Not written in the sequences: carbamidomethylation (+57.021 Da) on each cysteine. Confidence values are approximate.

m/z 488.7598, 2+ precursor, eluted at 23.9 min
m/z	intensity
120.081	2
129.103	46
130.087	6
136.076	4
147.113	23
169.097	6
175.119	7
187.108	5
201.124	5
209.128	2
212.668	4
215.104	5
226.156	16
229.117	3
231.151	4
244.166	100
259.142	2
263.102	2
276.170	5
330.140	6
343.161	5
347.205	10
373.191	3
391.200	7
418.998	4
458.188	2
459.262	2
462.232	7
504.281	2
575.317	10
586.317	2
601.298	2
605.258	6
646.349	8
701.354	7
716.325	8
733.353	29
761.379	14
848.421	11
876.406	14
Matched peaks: 120.081 = imm F, 129.103 = y1-H2O, 130.087 = y1-NH3, 147.113 = y1, 201.124 = DI-CO internal, 226.156 = y2-H2O, 229.117 = DI internal, 244.166 = y2, 259.142 = b2-NH3, 263.102 = FD internal, 276.170 = b2, 343.161 = DIN internal, 373.191 = b3-H2O, 391.200 = b3, 458.188 = DIND internal, 504.281 = b4, 586.317 = y5, 601.298 = b5-NH3, 701.354 = y6, 716.325 = b6-NH3, 733.353 = b6, 848.421 = y7
Top candidate: KFDINDPK
Chance of being right: 0.99
Could also be: none
Calculated mass: 975.5025 Da | Precursor mass error: +2.6 ppm | Intensity explained: 71% | Cleavages seen: 6 of 7 | Protein's organism: Brucella abortus | Observed mass: 975.505 Da | Residues whose order the peaks leave open: N5-D6

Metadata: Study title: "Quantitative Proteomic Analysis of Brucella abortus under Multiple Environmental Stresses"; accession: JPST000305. The material is from Brucella abortus. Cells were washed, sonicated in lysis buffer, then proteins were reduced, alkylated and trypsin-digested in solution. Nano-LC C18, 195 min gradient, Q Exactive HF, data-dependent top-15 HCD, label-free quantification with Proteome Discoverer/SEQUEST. The sample: strain: 104-M; material: cells. The protease used was trypsin.